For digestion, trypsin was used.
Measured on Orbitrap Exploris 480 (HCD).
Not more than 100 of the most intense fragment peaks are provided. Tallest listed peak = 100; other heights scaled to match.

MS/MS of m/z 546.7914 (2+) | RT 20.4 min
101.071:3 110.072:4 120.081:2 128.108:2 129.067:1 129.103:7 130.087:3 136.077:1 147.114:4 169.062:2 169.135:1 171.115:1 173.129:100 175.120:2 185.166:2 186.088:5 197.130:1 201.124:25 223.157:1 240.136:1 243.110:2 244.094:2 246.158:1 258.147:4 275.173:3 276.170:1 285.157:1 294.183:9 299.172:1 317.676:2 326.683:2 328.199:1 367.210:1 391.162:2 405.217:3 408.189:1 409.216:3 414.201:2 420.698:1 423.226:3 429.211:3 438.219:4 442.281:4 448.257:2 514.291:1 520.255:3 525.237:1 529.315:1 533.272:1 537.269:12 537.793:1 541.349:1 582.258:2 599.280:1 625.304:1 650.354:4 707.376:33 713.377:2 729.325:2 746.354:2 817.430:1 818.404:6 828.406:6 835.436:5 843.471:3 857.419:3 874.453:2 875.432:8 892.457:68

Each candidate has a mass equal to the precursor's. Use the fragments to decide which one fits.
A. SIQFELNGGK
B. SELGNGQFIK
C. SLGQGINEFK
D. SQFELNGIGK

C
Ion matches (b and y): 3 for A, 1 for B, 10 for C and 1 for D.

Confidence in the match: confident
Fragment matches:
- a2, 173.13
- y8, 892.46
- y6, 707.38
- b2, 201.12
- y4, 537.27
- y2, 294.18
- y8-17, 875.43
- y1-18, 129.10
- y7-17, 818.40
- GQ internal, 186.09
- y7, 835.44
- y5, 650.35
- b3, 258.15
- y8-17^2+, 438.22
- y1, 147.11
- y3, 423.23
- y1-17, 130.09
- imm(Q), 101.07
- y3-18, 405.22
- y7-18^2+, 409.22
- imm(F), 120.08
- NE internal, 244.09
- NEF internal, 391.16
- GQG internal, 243.11
- GINE internal, 414.20
- y8-18, 874.45
- y2-18, 276.17
- y7-18, 817.43
- LG internal, 171.12
- LGQ internal, 299.17
- b3-18, 240.14
- GIN internal, 285.16